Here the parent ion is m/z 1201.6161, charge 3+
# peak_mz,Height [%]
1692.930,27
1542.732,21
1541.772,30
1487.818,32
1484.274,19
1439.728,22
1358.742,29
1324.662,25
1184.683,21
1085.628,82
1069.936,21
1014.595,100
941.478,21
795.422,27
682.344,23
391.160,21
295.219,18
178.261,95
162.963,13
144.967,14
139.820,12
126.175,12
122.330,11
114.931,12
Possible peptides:
#1 NVPGINSLNFDIEQQIM[Oxidation]SVESSVAPSTIINTLR - 0.90
PTMs: oxidation on M17 | Monoisotopic mass: 3601.8298 Da | Precursor error: -0.9 ppm | Share of listed intensity explained: 49% | Bonds covered: 8 of 32 | Observed mass: 3601.826 Da | Order not fixed by the main ion series: N1-S7, N9-Q14, Q15-V19, P25-R33
Annotation: 1014.60 is y9, 1085.63 is y10, 1487.82 is y14, 1541.77 is b14, 1358.74 is y13, 795.42 is b8, 682.34 is b7, 1184.68 is y11

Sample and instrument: Enzyme used for proteolysis: trypsin. The fragments were produced by HCD.